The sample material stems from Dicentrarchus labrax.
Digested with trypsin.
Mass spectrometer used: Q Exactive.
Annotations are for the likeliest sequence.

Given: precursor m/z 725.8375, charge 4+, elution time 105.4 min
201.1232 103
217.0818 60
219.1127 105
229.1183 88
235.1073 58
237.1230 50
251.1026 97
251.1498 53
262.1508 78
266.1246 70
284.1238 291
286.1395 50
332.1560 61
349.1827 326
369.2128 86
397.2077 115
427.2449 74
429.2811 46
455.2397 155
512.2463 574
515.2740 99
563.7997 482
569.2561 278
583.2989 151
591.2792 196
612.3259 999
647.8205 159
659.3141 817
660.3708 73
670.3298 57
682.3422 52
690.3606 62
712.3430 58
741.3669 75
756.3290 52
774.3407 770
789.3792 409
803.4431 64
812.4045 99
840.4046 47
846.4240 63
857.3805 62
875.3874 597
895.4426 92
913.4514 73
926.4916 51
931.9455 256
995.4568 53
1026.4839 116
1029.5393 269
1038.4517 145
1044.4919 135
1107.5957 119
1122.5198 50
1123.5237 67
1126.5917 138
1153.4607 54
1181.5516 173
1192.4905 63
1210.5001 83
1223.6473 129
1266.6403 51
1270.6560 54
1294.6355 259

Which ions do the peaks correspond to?
262.1508 -> y2+ | 349.1827 -> y3+ | 512.2463 -> y4+ | 659.3141 -> y5+ | 774.3407 -> y6+ | 875.3874 -> y7+ | 1038.4517 -> y8+ | 1210.5001 -> y10+ | 219.1127 -> b2+ | 455.2397 -> b4+ | 583.2989 -> b5+ | 670.3298 -> b6+ | 741.3669 -> b7+ | 812.4045 -> b8+ | 913.4514 -> b9+ | 1044.4919 -> b10+ | 1181.5516 -> b11+ | 591.2792 -> b11++ | 1294.6355 -> b12+ | 647.8205 -> b12++ | 789.3792 -> b15++ | 931.9455 -> b18++ | 332.1560 -> y3-NH3+ | 756.3290 -> y6-H2O+ | 857.3805 -> y7-H2O+ | 1192.4905 -> y10-H2O+ | 895.4426 -> b9-H2O+ | 1026.4839 -> b10-H2O+ | 427.2449 -> a4+ | 1266.6403 -> a12+ | 201.1232 -> int(DI-CO) | 217.0818 -> int(TD) | 229.1183 -> int(DI) | 251.1026 -> int(YS) | 251.1498 -> int(HL) | 266.1246 -> int(HQ) | 284.1238 -> int(PAD) | 286.1395 -> int(DIG) | 397.2077 -> int(LPAD) | 569.2561 -> int(PADIGD)

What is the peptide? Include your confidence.
AFVHQSAATMHLPADIGDYTDFYSSR
Match confidence: 0.99

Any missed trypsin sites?
There are none.